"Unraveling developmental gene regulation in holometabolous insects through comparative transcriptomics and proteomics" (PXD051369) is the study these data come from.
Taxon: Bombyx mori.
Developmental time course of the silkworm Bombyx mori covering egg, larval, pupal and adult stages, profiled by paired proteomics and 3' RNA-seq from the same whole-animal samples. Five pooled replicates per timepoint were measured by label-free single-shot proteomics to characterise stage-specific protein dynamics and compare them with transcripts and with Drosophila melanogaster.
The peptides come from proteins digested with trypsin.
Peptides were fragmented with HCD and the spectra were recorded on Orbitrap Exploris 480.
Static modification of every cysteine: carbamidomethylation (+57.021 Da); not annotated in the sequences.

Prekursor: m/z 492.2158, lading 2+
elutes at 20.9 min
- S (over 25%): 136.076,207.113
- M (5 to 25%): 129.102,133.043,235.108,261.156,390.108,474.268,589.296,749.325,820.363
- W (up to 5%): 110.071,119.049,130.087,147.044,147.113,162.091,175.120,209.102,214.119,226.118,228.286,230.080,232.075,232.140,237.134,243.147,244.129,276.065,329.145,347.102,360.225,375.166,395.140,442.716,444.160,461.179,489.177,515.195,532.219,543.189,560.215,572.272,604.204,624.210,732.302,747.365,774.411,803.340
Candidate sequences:
1) YACDNVNK (almost certain, 99%)
Modifications: only the fixed ones
Elemental formula: C40H62N12O15S
Backbone bonds with an ion: 7 of 7
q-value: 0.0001
From protein: Rab1 protein (rabB, O16143)
Location: 109-116
Order not shown by the fragments: none
Peak assignments: y(1)-H2O = 129.102; y(1)-NH3 = 130.087; imm. C(cam) = 133.043; imm. Y = 136.076; y(1) = 147.113; a(2) = 207.113; int. NV = 214.119; int. AC = 232.075; b(2) = 235.108; y(2)-H2O = 243.147; y(2)-NH3 = 244.129; y(2) = 261.156; int. CD = 276.065; int. DNV = 329.145; int. ACD = 347.102; y(3) = 360.225; y(6)++ = 375.166; int. CDN = 390.108; b(3) = 395.140; y(4) = 474.268; int. CDNV = 489.177; y(5)-NH3 = 572.272; y(5) = 589.296; b(5) = 624.210; y(6)-NH3 = 732.302; y(6) = 749.325; y(7)-NH3 = 803.340; y(7) = 820.363